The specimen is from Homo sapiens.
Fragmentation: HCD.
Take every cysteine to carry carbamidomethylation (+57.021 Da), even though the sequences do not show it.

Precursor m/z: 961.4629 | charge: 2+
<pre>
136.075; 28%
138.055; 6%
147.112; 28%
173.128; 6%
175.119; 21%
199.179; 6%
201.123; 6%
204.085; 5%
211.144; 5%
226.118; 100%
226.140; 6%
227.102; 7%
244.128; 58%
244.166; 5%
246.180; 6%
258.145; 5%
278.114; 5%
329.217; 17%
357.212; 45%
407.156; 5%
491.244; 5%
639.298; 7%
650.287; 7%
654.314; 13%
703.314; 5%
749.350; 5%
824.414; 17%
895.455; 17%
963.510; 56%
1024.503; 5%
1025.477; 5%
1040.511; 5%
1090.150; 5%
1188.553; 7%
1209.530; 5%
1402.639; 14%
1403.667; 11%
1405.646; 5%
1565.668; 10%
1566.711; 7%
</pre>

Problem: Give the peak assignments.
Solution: {"y(1) +K": 147.11, "y(2) +V": 246.18, "y(5) +DDY": 639.30, "y(7) +GK": 824.41, "y(8) +A": 895.46, "y(12)": 1402.64, "b(2) +[Carbamyl]-SL": 244.13, "b(3) +I": 357.21, "b(2)-H2O": 226.12, "a(3)": 329.22, "internal-NY": 278.11, "internal-NYE": 407.16, "Y immonium": 136.08}

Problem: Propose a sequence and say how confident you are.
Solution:
* [Carbamyl]-SLIYTNYEAGKDDYVK, 0.99

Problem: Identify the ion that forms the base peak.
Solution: m/z 226.118 corresponds to b(2)-H2O, i.e. the first 2 residues (SL), charge 1+ after loss of water.

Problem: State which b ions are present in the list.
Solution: b2 and b3.

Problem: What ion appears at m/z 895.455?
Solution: The peak at m/z 895.455 belongs to y(8), i.e. the last 8 residues (AGKDDYVK), charge 1+.

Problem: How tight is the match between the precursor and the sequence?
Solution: m/z (calc) = 961.4625; error = +0.4 ppm.